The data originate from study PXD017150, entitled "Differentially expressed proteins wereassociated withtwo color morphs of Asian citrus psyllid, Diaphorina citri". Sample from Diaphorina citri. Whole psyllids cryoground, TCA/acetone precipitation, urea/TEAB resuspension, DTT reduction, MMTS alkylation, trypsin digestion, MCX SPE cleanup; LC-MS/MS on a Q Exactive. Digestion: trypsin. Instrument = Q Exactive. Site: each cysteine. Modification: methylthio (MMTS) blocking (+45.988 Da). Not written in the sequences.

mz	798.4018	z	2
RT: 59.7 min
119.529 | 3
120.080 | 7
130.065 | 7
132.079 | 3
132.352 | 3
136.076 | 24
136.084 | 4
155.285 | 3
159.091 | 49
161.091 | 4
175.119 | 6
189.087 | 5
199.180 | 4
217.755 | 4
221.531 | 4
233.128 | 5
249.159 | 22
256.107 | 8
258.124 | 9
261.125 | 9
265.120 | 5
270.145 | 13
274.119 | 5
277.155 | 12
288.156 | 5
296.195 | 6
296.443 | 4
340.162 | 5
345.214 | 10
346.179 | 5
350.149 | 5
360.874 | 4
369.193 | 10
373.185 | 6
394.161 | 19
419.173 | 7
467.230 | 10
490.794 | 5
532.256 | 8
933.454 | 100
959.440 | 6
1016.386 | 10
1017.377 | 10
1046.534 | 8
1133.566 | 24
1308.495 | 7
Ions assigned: y1 +R 175.12; y3 +GN 346.18; y8 933.45; y8^2 467.23; y9 +L 1046.53; y10 +S 1133.57; b2 +LY 277.16; b4-18 532.26; a2 249.16; internal WS-18 256.11; internal WS 274.12; internal PNQ 340.16; internal YW 350.15; immonium F 120.08; immonium Y 136.08; immonium W 159.09
Leading candidate: LYWSLPNQFTGNR
Conf.: near certain, 99%
Not ruled out: none in contention
Chemical formula: C74H106N20O20
Calculated monoisotopic mass: 1594.7892 Da
From protein: Basement membrane-specific heparan sulfate proteoglycan core protein (LOC103509453, A0A3Q0ITJ2)